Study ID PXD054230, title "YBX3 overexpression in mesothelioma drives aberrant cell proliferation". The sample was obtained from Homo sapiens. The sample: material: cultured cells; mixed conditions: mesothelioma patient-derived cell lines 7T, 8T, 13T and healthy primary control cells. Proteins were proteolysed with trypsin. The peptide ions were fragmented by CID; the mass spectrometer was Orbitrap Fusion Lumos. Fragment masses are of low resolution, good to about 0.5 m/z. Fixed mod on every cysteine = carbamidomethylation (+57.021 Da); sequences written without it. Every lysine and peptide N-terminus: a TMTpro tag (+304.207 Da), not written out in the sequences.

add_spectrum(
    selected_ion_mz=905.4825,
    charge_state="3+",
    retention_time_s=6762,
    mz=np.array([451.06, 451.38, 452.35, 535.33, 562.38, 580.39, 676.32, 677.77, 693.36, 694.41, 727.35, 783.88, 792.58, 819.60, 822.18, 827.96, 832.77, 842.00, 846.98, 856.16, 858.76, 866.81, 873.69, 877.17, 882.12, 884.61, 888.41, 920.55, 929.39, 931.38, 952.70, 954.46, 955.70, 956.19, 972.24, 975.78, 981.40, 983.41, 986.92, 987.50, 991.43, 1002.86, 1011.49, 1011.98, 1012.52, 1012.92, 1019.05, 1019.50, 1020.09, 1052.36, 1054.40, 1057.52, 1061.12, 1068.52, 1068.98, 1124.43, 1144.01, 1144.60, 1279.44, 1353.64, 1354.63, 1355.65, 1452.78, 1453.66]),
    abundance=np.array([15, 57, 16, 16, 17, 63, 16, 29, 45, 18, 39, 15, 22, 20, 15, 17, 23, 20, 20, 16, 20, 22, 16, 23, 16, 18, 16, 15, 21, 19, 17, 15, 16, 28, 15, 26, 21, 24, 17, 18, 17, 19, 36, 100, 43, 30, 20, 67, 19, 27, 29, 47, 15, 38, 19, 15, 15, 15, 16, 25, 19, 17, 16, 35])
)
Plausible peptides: {"MVMESGDWLVGGDLQVLEK": 0.99}
Formula: C108[13C]14H198N24[15N]4O36S2 | Monoisotopic mass: 2713.4316 Da | Explained intensity: 36% | Source protein: Bifunctional 3'-phosphoadenosine 5'-phosphosulfate synthase 2 (PAPSS2, O95340) | Location: 358-376 | Precursor neutral mass: 2713.426 Da | Residues whose order the peaks leave open: M1-V2, M3-G6, W8-L9, D13-L14
Labelled peaks:
y1 451.38
y1 iso1 452.35
b2 535.33
y2-H2O 562.38
y2 580.39
y3 693.36
y3 iso1 694.41
b10²⁺ 727.35
b12²⁺ 783.88
y4 792.58
y13²⁺ 888.41
y5 920.55
b16²⁺ 1011.98
b7 1054.40
b17²⁺ 1068.52
b9 1353.64
b9 iso1 1354.63
b10 1452.78